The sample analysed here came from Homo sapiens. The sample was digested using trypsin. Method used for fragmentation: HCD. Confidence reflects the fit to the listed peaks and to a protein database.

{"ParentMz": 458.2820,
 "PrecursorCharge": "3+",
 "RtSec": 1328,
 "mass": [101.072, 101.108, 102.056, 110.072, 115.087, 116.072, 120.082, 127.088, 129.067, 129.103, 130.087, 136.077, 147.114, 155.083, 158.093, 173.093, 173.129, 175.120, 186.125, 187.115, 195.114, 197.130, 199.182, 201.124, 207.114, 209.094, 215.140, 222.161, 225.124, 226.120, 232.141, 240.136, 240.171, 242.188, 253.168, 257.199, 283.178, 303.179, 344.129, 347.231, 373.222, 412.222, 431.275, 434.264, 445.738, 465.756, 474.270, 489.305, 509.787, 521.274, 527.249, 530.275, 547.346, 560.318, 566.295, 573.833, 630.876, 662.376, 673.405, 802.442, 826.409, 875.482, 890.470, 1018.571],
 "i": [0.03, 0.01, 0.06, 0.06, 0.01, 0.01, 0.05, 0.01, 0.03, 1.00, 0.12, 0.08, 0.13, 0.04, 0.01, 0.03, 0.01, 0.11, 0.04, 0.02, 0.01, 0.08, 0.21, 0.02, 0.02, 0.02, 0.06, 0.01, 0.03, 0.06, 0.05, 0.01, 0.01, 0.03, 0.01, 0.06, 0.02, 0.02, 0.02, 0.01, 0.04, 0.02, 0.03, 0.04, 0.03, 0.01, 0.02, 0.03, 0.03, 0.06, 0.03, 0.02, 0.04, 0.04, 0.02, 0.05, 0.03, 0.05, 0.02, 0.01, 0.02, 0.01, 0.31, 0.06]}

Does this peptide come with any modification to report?
The answer is no.

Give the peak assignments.
* 147.114 = y1
* 347.231 = y3
* 434.264 = y4
* 547.346 = y5
* 662.376 = y6
* 890.470 = y8
* 445.738 = y8²⁺
* 1018.571 = y9
* 509.787 = y9²⁺
* 573.833 = y10²⁺
* 242.188 = b4²⁺
* 129.103 = y1-H2O
* 130.087 = y1-NH3
* 199.182 = a2
* 344.129 = internal-PMD
* 101.108 = imm(K)

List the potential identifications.
IIKKPMDLSTVK (prob. 99%)
Probably co-isolated: ELAEQELEKQR/3 at m/z 458.24, with y1 175.120, y2 303.179, y3 431.275, y4 560.318, y5 673.405, y6 802.442